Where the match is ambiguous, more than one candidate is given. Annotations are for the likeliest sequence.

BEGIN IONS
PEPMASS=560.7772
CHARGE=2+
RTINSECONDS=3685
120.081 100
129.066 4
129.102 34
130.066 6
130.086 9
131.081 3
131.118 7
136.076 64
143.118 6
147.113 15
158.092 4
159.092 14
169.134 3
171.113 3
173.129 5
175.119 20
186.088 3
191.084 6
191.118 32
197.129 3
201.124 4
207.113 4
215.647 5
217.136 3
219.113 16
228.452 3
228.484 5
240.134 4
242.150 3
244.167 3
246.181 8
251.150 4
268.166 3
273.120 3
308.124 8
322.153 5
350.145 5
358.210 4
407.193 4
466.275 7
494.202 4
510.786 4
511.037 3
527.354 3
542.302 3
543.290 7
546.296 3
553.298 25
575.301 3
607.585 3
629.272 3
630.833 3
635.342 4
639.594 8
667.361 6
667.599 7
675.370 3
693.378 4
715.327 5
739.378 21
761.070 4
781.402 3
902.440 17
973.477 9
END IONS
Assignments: 120.081 is F immonium | 129.102 is y1-H2O | 130.086 is y1-NH3 | 136.076 is Y immonium | 147.113 is y1 | 159.092 is W immonium | 191.118 is a2 | 219.113 is b2 | 246.181 is y2 | 308.124 is int(SGY) | 407.193 is int(SGYV) | 494.202 is int(YWSG) | 553.298 is y5 | 739.378 is y6 | 902.440 is y7 | 973.477 is y8
Rank 1: FAYWSGYVK
Est. probability: 0.99
Modifications: none
Theoretical neutral mass: 1119.5389 Da
Error: +0.8 ppm
Intensity explained: 64%
Backbone bonds with an ion: 6 of 8
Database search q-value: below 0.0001
Protein: Nucleoporin NUP188 (NUP188, Q5SRE5)
Measured neutral mass: 1119.540 Da

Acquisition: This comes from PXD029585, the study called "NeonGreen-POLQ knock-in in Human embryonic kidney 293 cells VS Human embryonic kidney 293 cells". Taxon: Homo sapiens. Sample conditions: strain: HEK-293T; material: nuclear extract; extract: mNeonGreen-Trap immunoprecipitation. The protein sample was treated with trypsin for digestion. Instrument used: Orbitrap Exploris 480. Fragmentation used: HCD.